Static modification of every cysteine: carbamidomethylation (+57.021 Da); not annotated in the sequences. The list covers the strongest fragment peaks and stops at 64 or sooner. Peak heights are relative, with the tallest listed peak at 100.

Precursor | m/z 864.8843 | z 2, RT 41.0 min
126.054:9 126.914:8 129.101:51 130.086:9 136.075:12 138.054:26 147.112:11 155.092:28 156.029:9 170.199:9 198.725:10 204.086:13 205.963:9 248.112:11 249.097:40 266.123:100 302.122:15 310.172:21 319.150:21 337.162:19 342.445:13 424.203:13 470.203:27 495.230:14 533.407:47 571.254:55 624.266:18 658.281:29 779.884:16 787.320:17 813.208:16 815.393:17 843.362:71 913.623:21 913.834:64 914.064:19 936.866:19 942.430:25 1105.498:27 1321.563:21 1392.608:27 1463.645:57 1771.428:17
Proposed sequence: HQAASEYVNASTCYK (secure, 99%)
Formula: C73H109N21O26S | Calculated monoisotopic mass: 1727.7573 Da | Share of listed intensity explained: 63% | Bond coverage: 12 of 14 | Neutral mass: 1727.754 Da
Interpreted peaks: 129.101: y1-H2O | 130.086: y1-NH3 | 136.075: imm Y | 147.112: y1 | 248.112: b2-H2O | 249.097: b2-NH3 | 266.123: b2 | 310.172: y2 | 319.150: b3-H2O | 337.162: b3 | 470.203: y3 | 495.230: b5 | 571.254: y4 | 624.266: b6 | 658.281: y5 | 787.320: b7 | 843.362: y7 | 942.430: y8 | 1105.498: y9 | 1321.563: y11 | 1392.608: y12 | 1463.645: y13

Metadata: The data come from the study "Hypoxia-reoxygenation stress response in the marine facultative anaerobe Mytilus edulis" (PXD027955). Organism of origin: Mytilus edulis. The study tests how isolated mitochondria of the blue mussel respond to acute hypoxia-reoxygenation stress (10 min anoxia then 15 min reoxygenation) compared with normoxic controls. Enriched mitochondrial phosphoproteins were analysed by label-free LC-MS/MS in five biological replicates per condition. Conditions of this sample: material: digestive gland mitochondria; extract: phosphoprotein enrichment; treatment: normoxic control. The digestion used trypsin. Analysis was carried out on Q Exactive.